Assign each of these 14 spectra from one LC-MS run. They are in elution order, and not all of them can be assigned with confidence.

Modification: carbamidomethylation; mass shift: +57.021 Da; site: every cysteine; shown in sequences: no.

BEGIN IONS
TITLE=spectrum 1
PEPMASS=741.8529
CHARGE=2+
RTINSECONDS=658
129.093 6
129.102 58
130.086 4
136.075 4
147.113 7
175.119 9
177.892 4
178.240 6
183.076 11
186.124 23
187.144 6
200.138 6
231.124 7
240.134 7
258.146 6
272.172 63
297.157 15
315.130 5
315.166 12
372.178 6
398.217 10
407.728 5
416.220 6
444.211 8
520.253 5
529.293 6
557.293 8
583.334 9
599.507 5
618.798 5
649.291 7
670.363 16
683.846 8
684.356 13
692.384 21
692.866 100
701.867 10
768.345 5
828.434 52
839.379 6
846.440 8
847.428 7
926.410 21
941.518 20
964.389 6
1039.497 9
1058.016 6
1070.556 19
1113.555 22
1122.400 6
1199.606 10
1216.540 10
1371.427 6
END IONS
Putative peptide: GKEELSASGKGS[Phospho]PR
P(correct): 0.99
Labelled peaks: precursor-H3PO4++ (692.866); y2 (272.172); y9-H3PO4 (828.434); b2 (186.124); b12-H3PO4 (1113.555); y9 (926.410); y10-H3PO4 (941.518); y11-H3PO4 (1070.556); y7-H3PO4 (670.363); b3-H2O (297.157); b3 (315.166); y4-H3PO4 (398.217); y12-H3PO4 (1199.606); y1 (175.119); y6-H3PO4 (583.334); y10 (1039.497); b4 (444.211); b5 (557.293); internal-KE-H2O (240.134); y12++ (649.291); y8 (839.379); internal-EEL (372.178); internal-KE (258.146); y7 (768.345); y10++ (520.253)

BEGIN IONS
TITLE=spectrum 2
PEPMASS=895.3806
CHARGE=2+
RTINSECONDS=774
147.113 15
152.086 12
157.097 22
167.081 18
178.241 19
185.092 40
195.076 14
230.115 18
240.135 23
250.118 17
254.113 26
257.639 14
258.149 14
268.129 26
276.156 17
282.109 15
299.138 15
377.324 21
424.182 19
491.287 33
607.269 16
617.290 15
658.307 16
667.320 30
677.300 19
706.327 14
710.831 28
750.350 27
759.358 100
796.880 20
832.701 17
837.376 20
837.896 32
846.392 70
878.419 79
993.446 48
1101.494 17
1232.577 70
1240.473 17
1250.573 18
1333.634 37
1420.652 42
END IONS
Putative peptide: SSPSTGS[Phospho]LDSGNESKEK
P(correct): 0.65
Not ruled out: SSPST[Phospho]GSLDSGNESKEK [0.30]
The site of the modification is ambiguous.
Labelled peaks for the first candidate: y15-H3PO4++ (759.358); y8 (878.419); precursor-H3PO4++ (846.392); y12-H3PO4 (1232.577); y9 (993.446); y14-H3PO4 (1420.652); internal-SP (185.092); y13-H3PO4 (1333.634); y4 (491.287); y13-H3PO4++ (667.320); y14-H3PO4++ (710.831); b3-H2O (254.113); internal-SP-CO (157.097); internal-SP-H2O (167.081); y2 (276.156); y1 (147.113); y2-H2O (258.149)

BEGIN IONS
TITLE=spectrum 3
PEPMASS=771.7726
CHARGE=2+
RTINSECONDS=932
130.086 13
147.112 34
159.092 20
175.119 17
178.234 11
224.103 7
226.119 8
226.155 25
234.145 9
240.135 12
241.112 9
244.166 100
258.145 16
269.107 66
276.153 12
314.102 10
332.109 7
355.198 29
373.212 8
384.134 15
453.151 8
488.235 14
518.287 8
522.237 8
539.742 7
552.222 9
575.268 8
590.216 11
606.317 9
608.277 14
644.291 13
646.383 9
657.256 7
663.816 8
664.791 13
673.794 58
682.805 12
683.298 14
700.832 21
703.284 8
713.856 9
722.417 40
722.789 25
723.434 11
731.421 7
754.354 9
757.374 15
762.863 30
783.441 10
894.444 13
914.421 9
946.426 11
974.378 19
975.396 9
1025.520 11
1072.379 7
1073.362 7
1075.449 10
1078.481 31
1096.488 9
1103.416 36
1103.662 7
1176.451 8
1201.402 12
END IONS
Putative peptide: MHDS[Phospho]HLS[Phospho]SDEPK
P(correct): 0.90
Not ruled out: MHDS[Phospho]HLSS[Phospho]DEPK [0.05]
The site of the modification is ambiguous.
Labelled peaks for the first candidate: y2 (244.166); b2 (269.107); y1 (147.112); y3-H2O (355.198); y2-H2O (226.155); precursor-H3PO4++ (722.789); y7-H3PO4 (757.374); b3 (384.134); y4 (488.235); y6-H3PO4 (644.291); y1-NH3 (130.086); b10-H3PO4 (1201.402); b5-H3PO4 (590.216); a2 (241.112); y3 (373.212); b4-H3PO4 (453.151); y10-H3PO4 (1176.451); y5 (575.268); internal-SDE (332.109); y11-H3PO4++ (657.256)

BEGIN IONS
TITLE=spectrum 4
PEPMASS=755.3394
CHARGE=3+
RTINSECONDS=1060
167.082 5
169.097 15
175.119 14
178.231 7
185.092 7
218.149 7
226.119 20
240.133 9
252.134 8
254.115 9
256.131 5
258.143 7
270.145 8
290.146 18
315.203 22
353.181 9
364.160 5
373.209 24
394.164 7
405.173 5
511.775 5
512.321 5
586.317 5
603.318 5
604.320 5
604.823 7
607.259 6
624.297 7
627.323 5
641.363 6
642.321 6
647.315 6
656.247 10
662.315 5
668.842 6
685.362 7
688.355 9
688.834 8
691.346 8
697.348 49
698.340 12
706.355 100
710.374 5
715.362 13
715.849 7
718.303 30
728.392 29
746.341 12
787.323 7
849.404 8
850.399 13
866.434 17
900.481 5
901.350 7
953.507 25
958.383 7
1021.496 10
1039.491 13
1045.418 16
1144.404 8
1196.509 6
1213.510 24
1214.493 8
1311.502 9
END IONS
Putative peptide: KLAAGAESPQPASGNS[Phospho]PSEDDR
P(correct): 0.90
Labelled peaks: y6 (718.303); b8 (728.392); b10 (953.507); y12-H3PO4 (1213.510); y2 (290.146); y10-H3PO4 (1045.418); y1 (175.119); y12++ (656.247); y12 (1311.502); b13++ (604.823); y7-H3PO4++ (394.164); y9-H3PO4 (958.383); y7-H3PO4 (787.323); y12-H3PO4++ (607.259); b7 (641.363); internal-PAS (256.131); y3 (405.173); b6 (512.321)

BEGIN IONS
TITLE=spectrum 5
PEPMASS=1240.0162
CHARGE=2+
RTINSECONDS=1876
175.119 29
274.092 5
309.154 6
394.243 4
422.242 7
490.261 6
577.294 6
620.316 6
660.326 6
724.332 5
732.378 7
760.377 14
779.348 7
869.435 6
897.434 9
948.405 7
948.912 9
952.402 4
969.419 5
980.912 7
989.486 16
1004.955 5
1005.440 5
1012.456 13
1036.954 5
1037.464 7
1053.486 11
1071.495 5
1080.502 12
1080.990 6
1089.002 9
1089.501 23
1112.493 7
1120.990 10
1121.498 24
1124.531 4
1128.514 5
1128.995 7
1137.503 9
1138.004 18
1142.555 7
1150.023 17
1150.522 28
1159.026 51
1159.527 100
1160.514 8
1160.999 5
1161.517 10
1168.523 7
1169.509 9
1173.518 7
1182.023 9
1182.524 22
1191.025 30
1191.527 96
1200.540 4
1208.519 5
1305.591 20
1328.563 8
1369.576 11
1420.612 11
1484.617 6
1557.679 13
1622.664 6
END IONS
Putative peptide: AS[Phospho]PALGSGHHDGSGDSLEM[Oxidation]SSLDR
P(correct): 0.99
Labelled peaks: precursor-H3PO4++ (1191.025); y1 (175.119); y22++ isotope (1121.498); y22-CH4SO++ isotope (1089.501); y13-CH4SO (1305.591); y9-CH4SO (989.486); b9-H3PO4 (760.377); b11-H3PO4 (1012.456); y15-CH4SO (1557.679); y13 (1369.576); y9 (1053.486); y14-CH4SO (1420.612); y22++ (1120.990); y22-CH4SO++ (1089.002); b10-H3PO4 (897.434); b15-H3PO4 (1328.563); y20++ isotope (1037.464); b5-H3PO4 (422.242); y22-NH3++ (1112.493); y10 (1168.523); y5 (577.294); y4 (490.261); y14 (1484.617); y6-CH4SO (660.326); b4-H3PO4 (309.154); y20++ (1036.954); y6 (724.332); y20-CH4SO++ (1004.955); y11-NH3 (1208.519)

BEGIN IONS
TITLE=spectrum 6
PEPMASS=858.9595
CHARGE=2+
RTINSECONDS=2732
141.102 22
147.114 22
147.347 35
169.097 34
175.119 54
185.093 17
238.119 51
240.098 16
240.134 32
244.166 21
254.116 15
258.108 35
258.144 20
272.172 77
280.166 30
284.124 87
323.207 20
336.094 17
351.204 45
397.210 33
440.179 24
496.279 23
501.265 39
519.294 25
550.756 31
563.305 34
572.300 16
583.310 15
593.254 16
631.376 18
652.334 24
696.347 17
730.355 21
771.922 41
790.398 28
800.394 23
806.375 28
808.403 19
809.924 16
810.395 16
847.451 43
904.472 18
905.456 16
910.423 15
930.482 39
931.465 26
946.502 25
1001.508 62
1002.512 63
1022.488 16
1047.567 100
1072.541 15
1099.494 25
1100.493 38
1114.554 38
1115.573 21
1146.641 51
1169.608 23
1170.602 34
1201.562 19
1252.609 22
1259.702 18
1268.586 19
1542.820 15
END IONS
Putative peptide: SSPADLVTVTDQKVEK
P(correct): 0.99
Labelled peaks: y9 (1047.567); internal-PAD (284.124); y10 (1146.641); y7 (847.451); y14++ (771.922); internal-PADL (397.210); y8 (946.502); b5-H2O (440.179); b7-H2O (652.334); internal-PADLV (496.279); y1 (147.114); y2-H2O (258.144); y5 (631.376); y11 (1259.702); y14 (1542.820); b3-H2O (254.116)

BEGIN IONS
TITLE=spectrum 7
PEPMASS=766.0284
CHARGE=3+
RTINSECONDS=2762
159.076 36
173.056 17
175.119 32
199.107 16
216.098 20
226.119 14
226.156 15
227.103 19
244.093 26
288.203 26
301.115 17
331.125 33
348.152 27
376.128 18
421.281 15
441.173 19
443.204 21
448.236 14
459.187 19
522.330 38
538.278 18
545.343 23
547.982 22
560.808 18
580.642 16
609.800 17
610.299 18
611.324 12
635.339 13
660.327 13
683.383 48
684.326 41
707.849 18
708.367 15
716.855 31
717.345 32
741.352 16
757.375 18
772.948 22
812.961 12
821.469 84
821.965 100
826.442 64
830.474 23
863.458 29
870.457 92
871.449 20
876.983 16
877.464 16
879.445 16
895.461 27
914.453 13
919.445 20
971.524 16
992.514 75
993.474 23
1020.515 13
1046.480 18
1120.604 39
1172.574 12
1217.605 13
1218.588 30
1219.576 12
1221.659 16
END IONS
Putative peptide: SAGDQPPLLTPKS[Phospho]PS[Phospho]DKELR
P(correct): 0.98
Labelled peaks: y15-H3PO4++ (870.457); y7-H3PO4 (826.442); internal-PPLLT (522.330); b2 (159.076); b4 (331.125); y1 (175.119); y10-H3PO4 (1218.588); y2 (288.203); internal-AGD (244.093); y4 (545.343); b3 (216.098); y15++ (919.445); b5-H2O (441.173); b5 (459.187); y10-H3PO4++ isotope (610.299); internal-GDQ (301.115); y10-H3PO4++ (609.800); internal-PPLL (421.281); y18-H3PO4++ (1020.515); y11-H3PO4++ (660.327)

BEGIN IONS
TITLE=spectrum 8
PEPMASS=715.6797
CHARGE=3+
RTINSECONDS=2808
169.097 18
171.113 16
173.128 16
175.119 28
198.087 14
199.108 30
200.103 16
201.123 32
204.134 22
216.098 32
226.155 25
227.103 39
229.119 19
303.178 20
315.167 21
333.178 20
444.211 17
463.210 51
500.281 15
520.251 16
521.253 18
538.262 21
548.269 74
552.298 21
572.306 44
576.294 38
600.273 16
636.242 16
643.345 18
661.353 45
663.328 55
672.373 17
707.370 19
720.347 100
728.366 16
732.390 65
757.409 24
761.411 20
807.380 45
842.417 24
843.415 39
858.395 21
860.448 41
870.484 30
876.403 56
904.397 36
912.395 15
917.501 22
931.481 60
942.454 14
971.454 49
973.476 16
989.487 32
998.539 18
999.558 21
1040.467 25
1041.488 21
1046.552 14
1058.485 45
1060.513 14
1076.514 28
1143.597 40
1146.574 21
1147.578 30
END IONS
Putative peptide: NSS[Phospho]PAVPAPTPEGVQAVNTTK
P(correct): 0.55
Not ruled out: NS[Phospho]SPAVPAPTPEGVQAVNTTK [0.30]
The site of the modification is ambiguous.
Labelled peaks for the first candidate: y11++ (572.306); y11 (1143.597); y9 (917.501); b6-H3PO4 (538.262); y7 (761.411); b6 (636.242); y10 (1046.552)

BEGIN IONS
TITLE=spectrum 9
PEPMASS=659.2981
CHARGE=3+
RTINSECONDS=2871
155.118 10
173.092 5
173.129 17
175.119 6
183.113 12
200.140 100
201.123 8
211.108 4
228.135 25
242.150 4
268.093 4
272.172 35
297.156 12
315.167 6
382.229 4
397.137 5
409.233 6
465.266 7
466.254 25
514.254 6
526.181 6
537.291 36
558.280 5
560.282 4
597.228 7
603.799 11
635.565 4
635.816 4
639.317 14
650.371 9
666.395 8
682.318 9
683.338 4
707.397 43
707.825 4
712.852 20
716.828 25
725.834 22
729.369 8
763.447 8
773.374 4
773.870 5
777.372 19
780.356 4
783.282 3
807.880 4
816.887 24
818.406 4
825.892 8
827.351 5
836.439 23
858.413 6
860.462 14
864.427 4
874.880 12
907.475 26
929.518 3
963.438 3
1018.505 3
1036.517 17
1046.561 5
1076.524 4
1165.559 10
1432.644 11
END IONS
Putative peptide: NISLSS[Phospho]EEEAEGLAGHPR
P(correct): 0.90
Not ruled out: NISLS[Phospho]SEEEAEGLAGHPR [0.10]
The site of the modification is ambiguous.
Labelled peaks for the first candidate: a2 (200.140); y7 (707.397); y5 (537.291); y2 (272.172); y9 (907.475); y4 (466.254); b2 (228.135); y8 (836.439); y14-H3PO4++ (725.834); internal-IS-CO (173.129); y10 (1036.517); b3-H2O (297.156); y16++ (874.880); internal-IS-H2O (183.113); y11 (1165.559); y13-H3PO4++ (682.318); y6 (650.371); internal-IS (201.123); y16-H3PO4++ (825.892); y3 (409.233); y1 (175.119); b3 (315.167); internal-GLA (242.150); b2-NH3 (211.108); y10-H2O (1018.505)

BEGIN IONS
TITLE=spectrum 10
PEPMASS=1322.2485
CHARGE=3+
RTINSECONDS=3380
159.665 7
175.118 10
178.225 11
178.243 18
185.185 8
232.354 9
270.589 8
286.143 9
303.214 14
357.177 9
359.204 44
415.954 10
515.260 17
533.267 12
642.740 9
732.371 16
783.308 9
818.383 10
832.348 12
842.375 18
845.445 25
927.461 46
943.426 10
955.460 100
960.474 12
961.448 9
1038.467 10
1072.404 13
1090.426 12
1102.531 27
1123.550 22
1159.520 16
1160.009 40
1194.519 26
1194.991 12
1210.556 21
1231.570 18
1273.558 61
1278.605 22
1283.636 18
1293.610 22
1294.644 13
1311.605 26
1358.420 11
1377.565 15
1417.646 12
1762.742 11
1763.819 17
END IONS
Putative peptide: SRGEHSSTLPASTPSYTSGTSPTSLSSLEEDSDSS[Phospho]PSR
P(correct): 0.50
Not ruled out: SRGEHSSTLPASTPSYTSGTSPTSLSSLEEDS[Phospho]DSSPSR [0.35]; SRGEHSSTLPASTPSYTSGTSPTSLSSLEEDSDS[Phospho]SPSR [0.05]
The site of the modification is ambiguous.
Labelled peaks for the first candidate: b9 (955.460); a9 (927.461); y3 (359.204); b11 (1123.550); b13-H2O (1293.610); b8 (842.375); y5-H3PO4 (515.260); y13-H3PO4 (1377.565); y8-H3PO4 (832.348); y10-H3PO4 (1090.426); y1 (175.118); internal-PAST (357.177); y11-NH3++ (642.740)

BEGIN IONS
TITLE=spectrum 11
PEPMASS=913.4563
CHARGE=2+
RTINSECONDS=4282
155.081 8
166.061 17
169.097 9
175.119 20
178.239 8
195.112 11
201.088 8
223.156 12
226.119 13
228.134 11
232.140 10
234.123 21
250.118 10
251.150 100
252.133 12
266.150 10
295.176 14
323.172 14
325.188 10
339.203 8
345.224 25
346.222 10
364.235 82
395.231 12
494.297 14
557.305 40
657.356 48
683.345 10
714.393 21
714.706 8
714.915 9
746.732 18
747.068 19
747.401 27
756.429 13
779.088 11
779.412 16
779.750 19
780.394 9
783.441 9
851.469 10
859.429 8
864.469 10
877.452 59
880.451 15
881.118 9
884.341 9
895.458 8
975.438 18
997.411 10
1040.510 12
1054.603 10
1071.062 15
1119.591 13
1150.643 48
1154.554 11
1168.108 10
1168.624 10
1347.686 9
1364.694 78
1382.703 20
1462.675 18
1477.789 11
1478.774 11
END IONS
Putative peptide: IHLPLNYPPGS[Phospho]PDLGR
P(correct): 0.99
Labelled peaks: b2 (251.150); b3 (364.235); y13-H3PO4 (1364.694); y9-H3PO4 (877.452); y5 (557.305); y3 (345.224); y1 (175.119); y13 (1462.675); y9 (975.438); a2 (223.156); y10-H3PO4 (1040.510); internal-PPG (252.133); internal-LN (228.134); internal-PP (195.112); y11-H3PO4 (1154.554); y14-H3PO4 (1477.789); y7-H3PO4 (683.345); y2 (232.140); internal-PLN (325.188); precursor-H3PO4++ (864.469); b3-H2O (346.222); y8-H3PO4 (780.394); internal-PG (155.081)

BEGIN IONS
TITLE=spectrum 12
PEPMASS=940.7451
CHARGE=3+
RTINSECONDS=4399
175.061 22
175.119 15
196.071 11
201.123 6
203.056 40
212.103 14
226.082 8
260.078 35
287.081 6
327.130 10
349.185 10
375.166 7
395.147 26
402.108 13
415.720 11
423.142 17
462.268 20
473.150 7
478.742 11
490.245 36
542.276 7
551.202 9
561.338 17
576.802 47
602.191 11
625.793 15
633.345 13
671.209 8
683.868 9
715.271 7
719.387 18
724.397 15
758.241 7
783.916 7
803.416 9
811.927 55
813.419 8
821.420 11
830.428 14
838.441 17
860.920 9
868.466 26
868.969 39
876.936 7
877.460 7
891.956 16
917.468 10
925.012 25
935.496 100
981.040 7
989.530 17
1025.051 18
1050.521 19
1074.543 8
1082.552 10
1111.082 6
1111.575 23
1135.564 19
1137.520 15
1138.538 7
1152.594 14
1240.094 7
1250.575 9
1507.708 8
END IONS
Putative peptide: SS[Phospho]SCGDAELLGQATLPVGS[Phospho]PSRPMSR
P(correct): 0.35
Not ruled out: S[Phospho]SSCGDAELLGQATLPVGS[Phospho]PSRPMSR [0.35]; SSS[Phospho]CGDAELLGQATLPVGS[Phospho]PSRPMSR [0.30]
The site of the modification is ambiguous.
Labelled peaks for the first candidate: y16-H3PO4++ (811.927); y11-H3PO4++ (576.802); y17-H3PO4++ isotope (868.969); y4 (490.245); y17-H3PO4++ (868.466); y18-H3PO4++ (925.012); y14-H3PO4++ (719.387); y20-H3PO4++ (1025.051); y19-H3PO4++ (989.530); y11++ (625.793); y1 (175.119); y11-H3PO4 (1152.594); y7 (830.428); y12-H3PO4++ (633.345); y9-H3PO4++ (478.742); y7++ (415.720); y17++ (917.468); y21-H3PO4++ (1082.552); y13-H3PO4++ (683.868); y16++ (860.920); y11 (1250.575); y7-NH3 (813.419); y23++ (1240.094); y22-H3PO4++ (1111.082)

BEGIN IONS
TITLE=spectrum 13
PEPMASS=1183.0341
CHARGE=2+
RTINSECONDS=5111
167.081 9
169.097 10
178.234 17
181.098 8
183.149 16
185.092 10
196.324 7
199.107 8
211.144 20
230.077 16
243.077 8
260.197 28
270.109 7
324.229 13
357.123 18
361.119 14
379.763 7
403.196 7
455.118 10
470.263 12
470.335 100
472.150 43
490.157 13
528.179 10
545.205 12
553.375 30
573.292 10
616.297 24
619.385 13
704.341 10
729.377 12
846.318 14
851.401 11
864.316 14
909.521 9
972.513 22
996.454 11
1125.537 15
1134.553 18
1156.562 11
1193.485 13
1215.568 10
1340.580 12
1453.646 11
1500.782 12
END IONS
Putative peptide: EMNDMKDTEVFICTT[Phospho]PLLK
P(correct): 0.85
Not ruled out: EMNDMKDTEVFICT[Phospho]TPLLK [0.05]
The site of the modification is ambiguous.
Labelled peaks for the first candidate: y4 (470.335); b4-H2O (472.150); y5-H3PO4 (553.375); y2 (260.197); internal-PL (211.144); b3-H2O (357.123); internal-PL-CO (183.149); internal-ND (230.077); internal-MND (361.119); b7-H2O (846.318); b7 (864.316); b4 (490.157); internal-PLL (324.229); b10 (1193.485); b12 (1453.646); b2-H2O (243.077)

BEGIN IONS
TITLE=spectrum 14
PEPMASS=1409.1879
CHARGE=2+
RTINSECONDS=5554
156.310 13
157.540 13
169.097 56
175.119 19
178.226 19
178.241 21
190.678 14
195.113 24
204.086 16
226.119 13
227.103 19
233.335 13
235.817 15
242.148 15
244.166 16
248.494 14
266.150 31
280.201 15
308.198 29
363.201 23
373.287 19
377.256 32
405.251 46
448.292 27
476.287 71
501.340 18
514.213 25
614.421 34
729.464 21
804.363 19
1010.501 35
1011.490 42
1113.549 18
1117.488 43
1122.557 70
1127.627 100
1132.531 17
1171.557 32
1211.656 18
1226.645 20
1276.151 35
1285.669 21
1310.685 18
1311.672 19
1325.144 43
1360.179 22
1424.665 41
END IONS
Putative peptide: APPPLPPVYSMETET[Phospho]PTAEDIQLLK
P(correct): 0.55
Not ruled out: APPPLPPVYSMET[Phospho]ETPTAEDIQLLK [0.25]; APPPLPPVYS[Phospho]METETPTAEDIQLLK [0.05]
The site of the modification is ambiguous.
Labelled peaks for the first candidate: y10 (1127.627); b5 (476.287); y20-H3PO4++ (1122.557); b2 (169.097); internal-PPPL (405.251); y23++ (1325.144); y23-H3PO4++ (1276.151); y5 (614.421); y20++ (1171.557); b3 (266.150); internal-PPL (308.198); a5 (448.292); internal-PTAED (514.213); internal-PP (195.113); b4 (363.201); precursor-H3PO4++ (1360.179); y6 (729.464); y3 (373.287); y4 (501.340); internal-IQ (242.148)

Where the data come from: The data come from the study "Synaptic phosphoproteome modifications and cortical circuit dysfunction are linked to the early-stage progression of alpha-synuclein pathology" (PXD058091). The origin of the sample is Mus musculus. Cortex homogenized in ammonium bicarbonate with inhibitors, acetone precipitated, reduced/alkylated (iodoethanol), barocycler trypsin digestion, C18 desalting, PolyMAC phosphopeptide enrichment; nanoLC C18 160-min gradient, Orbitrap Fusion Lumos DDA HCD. Sample details: strain: C57; material: sensorimotor cortex homogenate; treatment: monomeric alpha-synuclein (control); time: 3 months post-injection; extract: phosphopeptide enrichment (PolyMAC). For digestion, trypsin was used. Peptides were fragmented with HCD and the spectra were recorded on Orbitrap Fusion Lumos.